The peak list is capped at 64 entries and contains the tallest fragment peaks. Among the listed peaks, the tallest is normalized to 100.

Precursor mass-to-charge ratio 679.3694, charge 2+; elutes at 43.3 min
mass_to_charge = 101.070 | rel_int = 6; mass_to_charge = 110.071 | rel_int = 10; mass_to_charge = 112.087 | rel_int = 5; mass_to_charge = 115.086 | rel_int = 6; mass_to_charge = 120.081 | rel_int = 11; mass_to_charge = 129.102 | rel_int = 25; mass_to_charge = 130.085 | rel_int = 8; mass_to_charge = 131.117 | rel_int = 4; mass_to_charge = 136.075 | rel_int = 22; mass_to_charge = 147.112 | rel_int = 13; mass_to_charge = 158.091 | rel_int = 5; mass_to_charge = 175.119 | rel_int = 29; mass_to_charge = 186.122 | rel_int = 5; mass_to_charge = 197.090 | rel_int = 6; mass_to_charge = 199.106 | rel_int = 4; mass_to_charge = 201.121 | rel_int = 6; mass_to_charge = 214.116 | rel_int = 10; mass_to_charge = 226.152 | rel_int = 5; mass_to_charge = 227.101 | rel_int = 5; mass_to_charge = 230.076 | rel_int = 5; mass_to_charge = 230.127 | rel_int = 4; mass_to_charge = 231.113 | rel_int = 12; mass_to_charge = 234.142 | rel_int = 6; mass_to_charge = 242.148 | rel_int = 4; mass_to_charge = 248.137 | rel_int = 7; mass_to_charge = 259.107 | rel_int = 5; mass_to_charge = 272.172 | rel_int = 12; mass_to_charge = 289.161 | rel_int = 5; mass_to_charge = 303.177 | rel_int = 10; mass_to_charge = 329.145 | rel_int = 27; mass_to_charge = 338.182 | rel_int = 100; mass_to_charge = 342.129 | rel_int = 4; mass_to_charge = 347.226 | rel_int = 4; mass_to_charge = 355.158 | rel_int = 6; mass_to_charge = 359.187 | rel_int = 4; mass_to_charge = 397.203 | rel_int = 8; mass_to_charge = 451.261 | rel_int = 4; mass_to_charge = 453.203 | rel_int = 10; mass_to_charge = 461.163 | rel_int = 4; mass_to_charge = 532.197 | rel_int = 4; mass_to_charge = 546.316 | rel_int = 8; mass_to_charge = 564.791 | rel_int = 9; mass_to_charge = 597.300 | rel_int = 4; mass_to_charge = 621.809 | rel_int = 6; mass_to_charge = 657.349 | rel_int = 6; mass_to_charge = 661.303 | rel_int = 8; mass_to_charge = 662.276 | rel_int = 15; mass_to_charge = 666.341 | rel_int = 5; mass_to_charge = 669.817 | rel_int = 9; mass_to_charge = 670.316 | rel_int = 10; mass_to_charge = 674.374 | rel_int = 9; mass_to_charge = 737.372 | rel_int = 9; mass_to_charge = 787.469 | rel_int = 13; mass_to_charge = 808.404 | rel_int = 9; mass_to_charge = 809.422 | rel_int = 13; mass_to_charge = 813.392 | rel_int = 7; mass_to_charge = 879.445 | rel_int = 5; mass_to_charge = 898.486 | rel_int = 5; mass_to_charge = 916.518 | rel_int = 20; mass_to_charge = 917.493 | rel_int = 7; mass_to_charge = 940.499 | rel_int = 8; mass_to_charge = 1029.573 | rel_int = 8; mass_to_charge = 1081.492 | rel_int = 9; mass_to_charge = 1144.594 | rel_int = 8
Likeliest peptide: VNDIELQAQLSK
Assignment confidence: 0.99
Calculated mass: 1356.7249 Da | Precursor error: -0.5 ppm | Share of listed intensity explained: 30% | Bonds covered: 9 of 11 | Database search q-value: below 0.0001
Ions assigned: 147.11 = y1, 234.14 = y2, 347.23 = y3, 546.32 = y5, 674.37 = y6, 787.47 = y7, 916.52 = y8, 1029.57 = y9, 1144.59 = y10, 214.12 = b2, 329.15 = b3, 129.10 = y1-H2O, 130.09 = y1-NH3, 657.35 = y6-NH3, 898.49 = y8-H2O, 197.09 = b2-NH3, 666.34 = b6-H2O, 186.12 = a2, 101.07 = imm(Q)

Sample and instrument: The sample under study is from Maribacter sp. MAR_2009_72. Experimental condition: strain: MAR_2009_72 (DSM 29384); material: cells; medium: HaHa_100V with 0.3 g/L casamino acids; treatment: galactose; dose: 2 g/L; time: harvest at OD600 0.25. The proteins were cleaved with trypsin. Instrument: Q Exactive HF, HCD.